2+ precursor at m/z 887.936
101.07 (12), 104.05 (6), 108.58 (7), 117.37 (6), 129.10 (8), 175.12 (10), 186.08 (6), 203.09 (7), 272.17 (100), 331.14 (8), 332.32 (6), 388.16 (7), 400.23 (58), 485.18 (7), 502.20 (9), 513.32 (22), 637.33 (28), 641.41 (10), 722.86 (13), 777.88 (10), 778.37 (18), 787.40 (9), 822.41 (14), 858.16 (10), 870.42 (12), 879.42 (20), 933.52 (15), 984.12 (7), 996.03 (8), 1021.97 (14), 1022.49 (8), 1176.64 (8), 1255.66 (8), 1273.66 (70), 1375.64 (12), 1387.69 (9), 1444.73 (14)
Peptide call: MAQGNPNEYEKLPGAR
Assignment confidence: 99%
Molecular formula: C75H119N23O25S; Cleavages seen: 10 of 15; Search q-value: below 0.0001; Species: Acididesulfobacillus acetoxydans; Order taken from the database: P6-E8, Y9-E10, P13-A15
Peak identities: 175.12 (y1), 400.23 (y4), 513.32 (y5), 641.41 (y6), 933.52 (y8), 1273.66 (y11), 637.33 (y11^2), 1387.69 (y12), 1444.73 (y13), 722.86 (y13^2), 822.41 (y15^2), 203.09 (b2), 331.14 (b3), 388.16 (b4), 502.20 (b5), 1375.64 (b12), 1255.66 (y11-H2O), 777.88 (y14-H2O^2), 778.37 (y14-NH3^2), 485.18 (b5-NH3), 879.42 (prec-NH3^2), 101.07 (imm Q), 104.05 (imm M)

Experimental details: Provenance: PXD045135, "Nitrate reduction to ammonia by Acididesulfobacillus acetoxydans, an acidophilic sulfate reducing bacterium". Organism(s): Acididesulfobacillus acetoxydans. Recorded for this sample: strain: DSM 29876; material: cells; medium: anoxic basal medium with glycerol and yeast extract; time: mid-exponential phase; treatment: sulfate as electron acceptor (20 mM sulfate). Cleaved with trypsin. The peptide ions were fragmented by HCD; the mass spectrometer was Orbitrap Exploris 480.